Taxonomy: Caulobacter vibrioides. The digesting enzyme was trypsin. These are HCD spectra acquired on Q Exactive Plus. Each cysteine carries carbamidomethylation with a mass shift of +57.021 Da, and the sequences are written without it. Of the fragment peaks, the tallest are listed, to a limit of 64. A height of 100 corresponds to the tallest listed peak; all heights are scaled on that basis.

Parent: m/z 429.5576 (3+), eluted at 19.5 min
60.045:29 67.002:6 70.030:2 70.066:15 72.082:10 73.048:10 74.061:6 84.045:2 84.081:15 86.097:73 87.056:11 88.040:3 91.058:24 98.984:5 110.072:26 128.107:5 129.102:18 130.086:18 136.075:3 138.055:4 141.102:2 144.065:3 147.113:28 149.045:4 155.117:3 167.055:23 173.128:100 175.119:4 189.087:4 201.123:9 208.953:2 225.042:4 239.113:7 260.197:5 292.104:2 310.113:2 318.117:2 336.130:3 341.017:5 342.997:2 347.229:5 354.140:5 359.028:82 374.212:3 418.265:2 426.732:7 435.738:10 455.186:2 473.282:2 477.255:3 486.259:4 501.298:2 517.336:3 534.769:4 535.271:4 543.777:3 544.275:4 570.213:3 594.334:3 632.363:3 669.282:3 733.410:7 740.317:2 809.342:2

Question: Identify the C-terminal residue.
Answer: It is lysine (K).

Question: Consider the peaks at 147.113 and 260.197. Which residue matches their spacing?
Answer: With a residue mass of 113.084, leucine or isoleucine (L/I) matches the gap of 113.084.

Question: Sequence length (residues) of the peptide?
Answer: 12 residues.

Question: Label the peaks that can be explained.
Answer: a1 at 60.045, V immonium at 72.082, y1²⁺ at 74.061, K-NH3 immonium at 84.081, L/I immonium at 86.097, D immonium at 88.040, H immonium at 110.072, y1-H2O at 129.102, y1-NH3 at 130.086, y1 at 147.113, a2 at 173.128, b2 at 201.123, internal TH at 239.113, y2 at 260.197, internal DTH-H2O at 336.130, y3 at 347.229, internal DTH at 354.140, y4 at 418.265, y8-H2O²⁺ at 426.732, y8²⁺ at 435.738, internal DTHT at 455.186, y9-H2O²⁺ at 477.255, y9²⁺ at 486.259, y5 at 517.336, y10-H2O²⁺ at 534.769, y10-H2O²⁺ M+1 at 535.271, y10²⁺ at 543.777, y10²⁺ M+1 at 544.275, y6 at 632.363, y7 at 733.410

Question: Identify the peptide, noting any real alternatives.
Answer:
#1 SLDTHTDVASIK | 99%